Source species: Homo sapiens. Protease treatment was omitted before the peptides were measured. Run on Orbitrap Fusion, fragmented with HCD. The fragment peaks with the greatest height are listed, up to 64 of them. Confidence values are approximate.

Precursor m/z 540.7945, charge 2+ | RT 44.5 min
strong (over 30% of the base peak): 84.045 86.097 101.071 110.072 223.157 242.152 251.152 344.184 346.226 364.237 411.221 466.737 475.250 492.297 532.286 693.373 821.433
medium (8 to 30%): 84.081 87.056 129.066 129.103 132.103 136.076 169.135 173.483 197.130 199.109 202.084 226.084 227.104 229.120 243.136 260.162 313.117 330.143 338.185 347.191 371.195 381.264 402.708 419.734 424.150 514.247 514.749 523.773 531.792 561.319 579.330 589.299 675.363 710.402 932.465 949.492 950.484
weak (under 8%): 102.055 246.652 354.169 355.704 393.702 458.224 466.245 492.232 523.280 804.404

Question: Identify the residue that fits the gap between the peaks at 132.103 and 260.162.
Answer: Gap of 128.059 observed, consistent with residue mass 128.059 for glutamine (Q).

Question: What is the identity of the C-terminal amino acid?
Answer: Leucine or isoleucine, L/I.

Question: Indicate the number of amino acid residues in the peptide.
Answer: Residue count: 9.

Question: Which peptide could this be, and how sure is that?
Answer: HLLQSNQQL
Confidence in the match: confident

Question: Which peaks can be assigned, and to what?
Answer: 132.10 (y1) | 260.16 (y2) | 589.30 (y5) | 251.15 (b2) | 364.24 (b3) | 492.30 (b4) | 246.65 (b4^2) | 579.33 (b5) | 693.37 (b6) | 347.19 (b6^2) | 821.43 (b7) | 411.22 (b7^2) | 949.49 (b8) | 475.25 (b8^2) | 242.15 (y2-H2O) | 243.14 (y2-NH3) | 371.20 (y3-NH3) | 346.23 (b3-H2O) | 561.32 (b5-H2O) | 675.36 (b6-H2O) | 338.19 (b6-H2O^2) | 804.40 (b7-NH3) | 402.71 (b7-NH3^2) | 932.47 (b8-NH3) | 466.25 (b8-H2O^2) | 466.74 (b8-NH3^2) | 223.16 (a2) | 531.79 (prec-H2O^2) | 532.29 (prec-NH3^2) | 202.08 (int SN) | 330.14 (int QSN) | 84.05 (imm(Q-NH3)) | 86.10 (imm(L/I)) | 87.06 (imm(N)) | 101.07 (imm(Q)) | 110.07 (imm(H))

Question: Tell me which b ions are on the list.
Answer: b2, b3, b4, b5, b6, b7 and b8.

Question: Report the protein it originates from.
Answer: Centrosomal protein of 164 kDa (CEP164, Q9UPV0), residues 989 to 997.

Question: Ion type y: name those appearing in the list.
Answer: y1, y2 and y5.

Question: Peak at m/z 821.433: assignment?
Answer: The signal at m/z 821.433 corresponds to b7, namely the first 7 residues (HLLQSNQ), charge 1+.